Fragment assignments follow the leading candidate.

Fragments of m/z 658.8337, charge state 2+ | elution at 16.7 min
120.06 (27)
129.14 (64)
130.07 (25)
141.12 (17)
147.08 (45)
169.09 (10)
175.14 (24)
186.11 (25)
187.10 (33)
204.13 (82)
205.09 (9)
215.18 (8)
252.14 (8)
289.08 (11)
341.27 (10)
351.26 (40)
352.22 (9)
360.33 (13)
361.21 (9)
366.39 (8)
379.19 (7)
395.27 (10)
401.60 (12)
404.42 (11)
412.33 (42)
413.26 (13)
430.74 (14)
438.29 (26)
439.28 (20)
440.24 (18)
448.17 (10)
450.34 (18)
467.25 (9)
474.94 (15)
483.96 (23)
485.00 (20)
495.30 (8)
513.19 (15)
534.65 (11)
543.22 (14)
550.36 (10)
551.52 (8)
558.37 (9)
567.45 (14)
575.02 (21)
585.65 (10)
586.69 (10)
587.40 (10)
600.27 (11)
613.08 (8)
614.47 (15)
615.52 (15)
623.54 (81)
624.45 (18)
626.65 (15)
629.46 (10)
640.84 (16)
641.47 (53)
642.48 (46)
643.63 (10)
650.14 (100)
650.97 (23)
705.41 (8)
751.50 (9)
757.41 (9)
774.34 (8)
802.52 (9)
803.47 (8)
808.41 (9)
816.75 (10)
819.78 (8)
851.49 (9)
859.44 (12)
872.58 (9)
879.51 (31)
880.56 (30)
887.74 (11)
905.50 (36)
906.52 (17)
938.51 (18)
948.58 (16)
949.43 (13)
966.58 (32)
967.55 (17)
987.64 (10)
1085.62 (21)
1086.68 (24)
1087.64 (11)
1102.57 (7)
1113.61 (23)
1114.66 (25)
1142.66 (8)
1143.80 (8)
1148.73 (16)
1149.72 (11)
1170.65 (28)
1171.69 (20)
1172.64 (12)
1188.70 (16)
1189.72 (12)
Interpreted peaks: [(650.14, "parent-H2O(2+)"), (204.13, "y2"), (623.54, "y12(2+)"), (129.14, "y1-H2O"), (147.08, "y1"), (412.33, "b4"), (351.26, "y3"), (905.50, "y9"), (966.58, "b10"), (879.51, "b9"), (1170.65, "b12"), (120.06, "imm(F)"), (438.29, "y4"), (1113.61, "b11"), (575.02, "y11(2+)"), (1171.69, "b12+i"), (906.52, "y9+i"), (967.55, "b10+i"), (141.12, "a2"), (948.58, "b10-H2O"), (1148.73, "y11"), (567.45, "y5"), (413.26, "b4+i"), (1149.72, "y11+i"), (395.27, "b4-NH3"), (550.36, "y5-NH3"), (169.09, "b2"), (352.22, "y3+i"), (751.50, "y7"), (808.41, "y8"), (1142.66, "a12")]
Peptide: APSRPGPSESFGK
Probability correct: 0.99
PTMs: none | Calculated mass: 1315.6521 Da | Error: +0.6 ppm | Share of listed intensity explained: 47% | Cleavages seen: 10 of 12 | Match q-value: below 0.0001 | Neutral mass: 1315.653 Da | Residues whose order the peaks leave open: S3-R4, P7-S8

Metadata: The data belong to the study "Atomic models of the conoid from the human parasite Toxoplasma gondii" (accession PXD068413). Sample species: Toxoplasma gondii. Cryo-EM structures of the Toxoplasma gondii conoid complexes were determined and conoid proteins identified. Proteomics of isolated conoid preparations (gel-separated, pooled sections) supported protein identification; a single run is deposited. Protease for the digest: trypsin. Tandem mass spectra were obtained on Orbitrap Eclipse. Expect fragment mass errors of up to 0.5 m/z.